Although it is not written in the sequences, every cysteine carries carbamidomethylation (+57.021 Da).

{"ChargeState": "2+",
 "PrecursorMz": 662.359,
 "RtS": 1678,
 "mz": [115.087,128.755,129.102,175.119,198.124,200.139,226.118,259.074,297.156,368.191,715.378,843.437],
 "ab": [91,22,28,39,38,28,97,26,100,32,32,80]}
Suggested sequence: [+26.0157]-AQAALQAQQVNR
Match confidence: 90%
Other contenders: none found
Monoisotopic mass: 1322.7055 Da
Intensity explained: 68%
Source protein: Transcription initiation factor TFIID subunit 6 (TAF6, P49848)
Species: Homo sapiens
Fragment matches:
175.12 y1
198.12 a2
226.12 b2
297.16 b3
368.19 b4
715.38 y6
843.44 y7

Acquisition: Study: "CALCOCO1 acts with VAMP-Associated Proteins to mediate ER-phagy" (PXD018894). Organism(s): Homo sapiens. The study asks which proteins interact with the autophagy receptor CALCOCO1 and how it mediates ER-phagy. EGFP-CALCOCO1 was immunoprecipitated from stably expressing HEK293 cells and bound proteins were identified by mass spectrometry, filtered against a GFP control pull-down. Sample details: strain: Flp-In T-REx HEK293; material: cell lysate; genotype: stable expression of EGFP-CALCOCO1; treatment: bait: EGFP-CALCOCO1; extract: GFP immunoprecipitate. Protease: trypsin. Instrument: Q Exactive (fragmentation by HCD).